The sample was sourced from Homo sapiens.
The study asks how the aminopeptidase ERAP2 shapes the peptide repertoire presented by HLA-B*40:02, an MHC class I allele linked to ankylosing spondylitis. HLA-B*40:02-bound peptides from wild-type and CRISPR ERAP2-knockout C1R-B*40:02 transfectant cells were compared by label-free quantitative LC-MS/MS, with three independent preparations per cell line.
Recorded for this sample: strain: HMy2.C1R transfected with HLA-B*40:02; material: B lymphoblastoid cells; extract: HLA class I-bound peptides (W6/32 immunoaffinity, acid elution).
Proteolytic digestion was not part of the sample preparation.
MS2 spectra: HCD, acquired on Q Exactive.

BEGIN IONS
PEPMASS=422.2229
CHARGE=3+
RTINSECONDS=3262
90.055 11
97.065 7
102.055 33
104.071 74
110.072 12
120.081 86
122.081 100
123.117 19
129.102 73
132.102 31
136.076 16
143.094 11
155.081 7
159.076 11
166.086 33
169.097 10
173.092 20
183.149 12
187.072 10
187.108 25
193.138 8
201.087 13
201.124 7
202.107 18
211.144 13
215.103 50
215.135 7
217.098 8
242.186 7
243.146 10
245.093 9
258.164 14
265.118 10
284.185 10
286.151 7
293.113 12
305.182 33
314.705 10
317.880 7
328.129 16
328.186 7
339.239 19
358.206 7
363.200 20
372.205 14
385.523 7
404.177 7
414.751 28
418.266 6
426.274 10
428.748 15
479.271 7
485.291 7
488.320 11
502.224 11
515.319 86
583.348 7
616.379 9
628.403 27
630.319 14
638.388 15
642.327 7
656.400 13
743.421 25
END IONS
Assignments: {"166.086": "y1", "286.151": "b2", "502.224": "b4", "630.319": "b5", "372.205": "b6++", "428.748": "b7++", "363.200": "b6-H2O++", "102.055": "immonium E", "120.081": "immonium F"}
Peptide: RESEKIIENF
Assignment confidence: almost certain, 99%
Modified residues: none
Elemental formula: C55H89N15O19
Monoisotopic mass: 1263.6459 Da
Share of listed intensity explained: 19%
Backbone bonds with an ion: 6 of 9
Precursor neutral mass: 1263.647 Da
Residues the ladder does not order: R1-E2, S3-E4, E8-N9